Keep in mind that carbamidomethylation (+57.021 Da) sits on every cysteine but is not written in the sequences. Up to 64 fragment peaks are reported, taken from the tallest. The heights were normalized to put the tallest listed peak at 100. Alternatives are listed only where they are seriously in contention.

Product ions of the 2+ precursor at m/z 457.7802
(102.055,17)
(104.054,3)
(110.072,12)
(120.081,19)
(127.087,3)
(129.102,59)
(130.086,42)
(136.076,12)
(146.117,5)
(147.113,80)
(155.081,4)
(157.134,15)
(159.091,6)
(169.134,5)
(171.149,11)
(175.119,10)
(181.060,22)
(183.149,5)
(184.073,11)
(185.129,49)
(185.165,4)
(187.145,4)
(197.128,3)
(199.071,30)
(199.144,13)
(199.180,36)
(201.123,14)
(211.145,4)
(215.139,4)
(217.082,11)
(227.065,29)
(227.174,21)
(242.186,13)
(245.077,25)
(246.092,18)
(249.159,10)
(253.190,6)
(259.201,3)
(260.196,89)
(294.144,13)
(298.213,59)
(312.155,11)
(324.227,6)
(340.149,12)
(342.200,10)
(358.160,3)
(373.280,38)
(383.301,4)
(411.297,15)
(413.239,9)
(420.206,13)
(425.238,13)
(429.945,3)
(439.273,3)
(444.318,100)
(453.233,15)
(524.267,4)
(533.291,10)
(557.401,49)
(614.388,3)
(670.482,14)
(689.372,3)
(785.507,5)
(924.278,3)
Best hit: EDLLALLK
Probability: 99%
Precursor mass error: -2.8 ppm | Bonds covered: 7 of 7 | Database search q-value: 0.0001 | Protein match: Lysyl-tRNA synthetase (NCU00931, V5IRA4) | Location: 382-389 | Protein's organism: Neurospora crassa
Assignments:
(102.055,17) a(1)
(104.054,3) ?
(110.072,12) ?
(120.081,19) ?
(127.087,3) ?
(129.102,59) y(1)-H2O
(130.086,42) y(1)-NH3
(136.076,12) ?
(146.117,5) ?
(147.113,80) y(1)
(155.081,4) ?
(157.134,15) internal LA-CO
(159.091,6) ?
(169.134,5) ?
(171.149,11) ?
(175.119,10) ?
(181.060,22) ?
(183.149,5) ?
(184.073,11) ?
(185.129,49) internal LA
(185.165,4) ?
(187.145,4) ?
(197.128,3) ?
(199.071,30) ?
(199.144,13) ?
(199.180,36) internal LL-CO
(201.123,14) ?
(211.145,4) ?
(215.139,4) ?
(217.082,11) a(2)
(227.065,29) b(2)-H2O
(227.174,21) internal LL
(242.186,13) y(2)-H2O
(245.077,25) b(2)
(246.092,18) ?
(249.159,10) ?
(253.190,6) ?
(259.201,3) ?
(260.196,89) y(2)
(294.144,13) ?
(298.213,59) internal LLA
(312.155,11) ?
(324.227,6) ?
(340.149,12) b(3)-H2O
(342.200,10) internal DLL
(358.160,3) b(3)
(373.280,38) y(3)
(383.301,4) ?
(411.297,15) internal LLAL
(413.239,9) internal DLLA
(420.206,13) ?
(425.238,13) ?
(429.945,3) ?
(439.273,3) ?
(444.318,100) y(4)
(453.233,15) b(4)-H2O
(524.267,4) b(5)-H2O
(533.291,10) ?
(557.401,49) y(5)
(614.388,3) ?
(670.482,14) y(6)
(689.372,3) ?
(785.507,5) y(7)
(924.278,3) ?

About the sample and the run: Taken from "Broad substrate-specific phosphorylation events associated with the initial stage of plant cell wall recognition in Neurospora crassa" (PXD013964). Biological source: Neurospora crassa. The protein sample was treated with trypsin for digestion. Recorded on Q Exactive.